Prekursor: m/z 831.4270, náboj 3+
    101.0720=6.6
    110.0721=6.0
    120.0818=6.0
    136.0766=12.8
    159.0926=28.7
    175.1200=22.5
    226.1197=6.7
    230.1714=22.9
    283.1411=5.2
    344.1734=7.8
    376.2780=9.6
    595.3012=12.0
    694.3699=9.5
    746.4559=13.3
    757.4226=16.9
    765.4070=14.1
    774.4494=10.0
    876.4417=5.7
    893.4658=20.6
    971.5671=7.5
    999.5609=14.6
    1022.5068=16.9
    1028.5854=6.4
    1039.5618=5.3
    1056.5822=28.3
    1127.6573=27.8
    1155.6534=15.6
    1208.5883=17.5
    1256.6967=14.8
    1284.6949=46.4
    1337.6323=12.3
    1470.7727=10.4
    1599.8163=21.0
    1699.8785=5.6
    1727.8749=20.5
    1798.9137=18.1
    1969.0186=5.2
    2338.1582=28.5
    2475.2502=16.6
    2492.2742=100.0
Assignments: 175.1200 is y1+ +R, 595.3012 is y4+ +AYW, 694.3699 is y5+ +V, 765.4070 is y6+ +A, 893.4658 is y7+ +Q, 1022.5068 is y8+ +E, 1208.5883 is y9+ +W, 1337.6323 is y10+ +E, 774.4494 is b5+, 999.5609 is b7+ +PQ, 1056.5822 is b8+ +G, 1155.6534 is b9+ +V, 1284.6949 is b10+ +E, 1470.7727 is b11+ +W, 1599.8163 is b12+ +E, 1727.8749 is b13+ +Q, 1798.9137 is b14+ +A, 1969.0186 is b16+ +VA, 344.1734 is y2-NH3+, 876.4417 is y7-NH3+, 757.4226 is b5-NH3+, 1039.5618 is b8-NH3+, 746.4559 is a5+, 971.5671 is a7+, 1028.5854 is a8+, 1127.6573 is a9+, 1256.6967 is a10+, 1699.8785 is a13+, 2492.2742 is precursor+, 226.1197 is internal PQ, 283.1411 is internal PQG, 101.0720 is immonium Q, 136.0766 is immonium Y, 159.0926 is immonium W, 230.1714 is intact tag
Call: (tmt)-GRPYAPQGVEWEQAVAYWR - very high, 99%
Mass error: -0.3 ppm | Matched intensity: 90% | Protein match: 3-isopropylmalate dehydratase large subunit (leuC3, Q0K8G8) | Organism: Cupriavidus necator | Neutral mass: 2491.259 Da | Order not shown by the fragments: G1-A5, P6-Q7, Y17-W18

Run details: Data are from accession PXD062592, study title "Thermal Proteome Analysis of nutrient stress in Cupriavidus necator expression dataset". The sample was taken from Cupriavidus necator H16. Conditions of this sample: strain: H16; material: cells. Digestion protease: trypsin. Run on Q Exactive. Processing: isotope clusters collapsed and converted to charge 1; other peaks left as measured.